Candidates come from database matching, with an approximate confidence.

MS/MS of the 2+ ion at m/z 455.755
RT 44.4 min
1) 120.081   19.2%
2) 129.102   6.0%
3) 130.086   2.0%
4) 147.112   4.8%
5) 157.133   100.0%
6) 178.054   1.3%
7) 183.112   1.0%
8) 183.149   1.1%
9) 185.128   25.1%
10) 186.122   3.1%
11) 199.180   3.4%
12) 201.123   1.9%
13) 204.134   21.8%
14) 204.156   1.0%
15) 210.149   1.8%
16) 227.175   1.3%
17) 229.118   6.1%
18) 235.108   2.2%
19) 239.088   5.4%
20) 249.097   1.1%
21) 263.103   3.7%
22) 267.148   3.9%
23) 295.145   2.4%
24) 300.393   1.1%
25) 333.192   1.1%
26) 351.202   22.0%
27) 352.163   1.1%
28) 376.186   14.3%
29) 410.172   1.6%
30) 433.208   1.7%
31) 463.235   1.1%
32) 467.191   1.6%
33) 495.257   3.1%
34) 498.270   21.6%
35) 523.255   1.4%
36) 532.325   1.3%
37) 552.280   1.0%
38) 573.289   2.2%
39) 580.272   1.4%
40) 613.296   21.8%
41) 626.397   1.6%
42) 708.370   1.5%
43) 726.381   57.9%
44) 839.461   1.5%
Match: AILDFFGK - high
PTMs: none; Theoretical neutral mass: 909.4960 Da; Measured neutral mass: 909.495 Da; Order not shown by the fragments: none
Fragment matches: 120.081 immonium F; 129.102 y1-H2O; 130.086 y1-NH3; 147.112 y1; 157.133 a2; 185.128 b2; 186.122 y2-H2O; 199.180 IL-CO internal; 201.123 LD-CO internal; 204.134 y2; 227.175 IL internal; 229.118 LD internal; 235.108 DF-CO internal; 263.103 DF internal; 267.148 FF-CO internal; 295.145 FF internal; 333.192 y3-H2O; 351.202 y3; 352.163 FFG internal; 376.186 LDF internal; 410.172 DFF internal; 467.191 DFFG internal; 498.270 y4; 523.255 LDFF internal; 613.296 y5; 708.370 y6-H2O; 726.381 y6; 839.461 y7

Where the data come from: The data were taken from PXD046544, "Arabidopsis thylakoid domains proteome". The sample comes from Arabidopsis thaliana. Sample details: strain: Col-0; genotype: wild type; material: thylakoid stroma lamellae fraction. The digestion used trypsin. Tandem mass spectra were obtained on Q Exactive by means of HCD fragmentation.